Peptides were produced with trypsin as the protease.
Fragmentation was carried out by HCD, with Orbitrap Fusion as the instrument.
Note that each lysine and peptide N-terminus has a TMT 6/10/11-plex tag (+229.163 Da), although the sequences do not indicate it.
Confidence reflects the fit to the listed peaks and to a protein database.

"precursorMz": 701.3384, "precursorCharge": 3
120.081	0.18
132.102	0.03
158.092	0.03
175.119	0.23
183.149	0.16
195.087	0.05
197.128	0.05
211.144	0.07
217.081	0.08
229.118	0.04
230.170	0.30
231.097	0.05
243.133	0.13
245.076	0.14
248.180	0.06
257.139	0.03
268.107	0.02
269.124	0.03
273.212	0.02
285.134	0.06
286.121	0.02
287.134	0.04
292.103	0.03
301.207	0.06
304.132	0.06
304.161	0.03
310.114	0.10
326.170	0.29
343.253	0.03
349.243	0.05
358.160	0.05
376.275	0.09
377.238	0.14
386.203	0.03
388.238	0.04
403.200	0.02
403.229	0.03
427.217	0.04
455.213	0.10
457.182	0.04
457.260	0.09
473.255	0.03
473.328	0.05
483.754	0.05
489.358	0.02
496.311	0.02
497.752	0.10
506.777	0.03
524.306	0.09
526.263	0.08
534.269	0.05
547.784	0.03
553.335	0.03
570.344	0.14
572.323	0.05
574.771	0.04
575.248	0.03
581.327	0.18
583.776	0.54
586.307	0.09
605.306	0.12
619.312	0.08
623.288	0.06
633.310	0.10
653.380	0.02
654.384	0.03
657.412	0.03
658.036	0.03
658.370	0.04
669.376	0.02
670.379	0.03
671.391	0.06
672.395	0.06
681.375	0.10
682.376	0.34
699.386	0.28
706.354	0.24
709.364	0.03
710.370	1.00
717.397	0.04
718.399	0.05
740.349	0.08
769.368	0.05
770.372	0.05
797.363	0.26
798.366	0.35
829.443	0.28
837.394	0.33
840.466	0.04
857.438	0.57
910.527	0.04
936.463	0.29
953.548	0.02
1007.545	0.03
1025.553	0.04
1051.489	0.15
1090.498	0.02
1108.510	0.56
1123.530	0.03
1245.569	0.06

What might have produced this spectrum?
FFGEFHGDVMTAMVER
Confidence: 99%

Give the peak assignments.
120.081 (imm(F)); 158.092 (y1-NH3); 175.119 (y1); 195.087 (int HG); 229.118 (int VE); 230.170 (whole tag); 257.139 (int FH-CO); 285.134 (int FH); 286.121 (int MTA-H2O); 287.134 (y2-NH3); 304.132 (int MTA); 304.161 (y2); 310.114 (int HGD); 349.243 (a1); 377.238 (b1); 386.203 (y3-NH3); 403.200 (int VMTA); 403.229 (y3); 457.182 (int FHGD); 496.311 (a2); 497.752 (b6²⁺); 524.306 (b2); 526.263 (b7²⁺); 534.269 (y4); 553.335 (a3); 574.771 (b8-H2O²⁺); 581.327 (b3); 583.776 (b8²⁺); 605.306 (y5); 623.288 (y11²⁺); 633.310 (b9²⁺); 682.376 (a4); 706.354 (y6); 710.370 (b4); 740.349 (b11-H2O²⁺); 829.443 (a5); 837.394 (y7); 857.438 (b5); 936.463 (y8); 1051.489 (y9); 1090.498 (y10-H2O); 1108.510 (y10); 1245.569 (y11)

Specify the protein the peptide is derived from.
Ca[2+] channel Muscle-specific alpha2/delta subunit, isoform A (Ca-Ma2d, Q8IP22), residues 962 to 977.

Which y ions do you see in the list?
y1, y2, y3, y4, y5, y6, y7, y8, y9, y10 and y11.

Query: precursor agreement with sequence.
Error in ppm: -1.4 (calculated m/z 701.3394).